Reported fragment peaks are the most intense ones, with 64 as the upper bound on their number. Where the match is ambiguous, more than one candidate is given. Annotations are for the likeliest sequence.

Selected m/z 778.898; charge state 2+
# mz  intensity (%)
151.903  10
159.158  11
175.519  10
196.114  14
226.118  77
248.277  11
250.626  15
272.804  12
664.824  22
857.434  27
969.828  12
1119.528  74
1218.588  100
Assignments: 857.43 y6; 1119.53 y8; 1218.59 y9; 664.82 y10-H2O^2; 226.12 int PQ
Best match: LPQVFDFQFYPR
Probability: 90%
Modified residues: none
Explained intensity: 76%
Species: Caenorhabditis elegans
Measured neutral mass: 1555.781 Da

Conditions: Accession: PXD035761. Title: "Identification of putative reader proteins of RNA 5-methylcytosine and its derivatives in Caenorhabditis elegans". Organism of origin: Caenorhabditis elegans. Sample details: material: whole worm lysate, RNA bait pulldown; time: gravid adult; medium: NGM plates with E. coli HB101. Proteolysis: trypsin. Instrument = Q Exactive. The peak lists were processed by MaxQuant, which moves fragments of known charge to their 1+ m/z.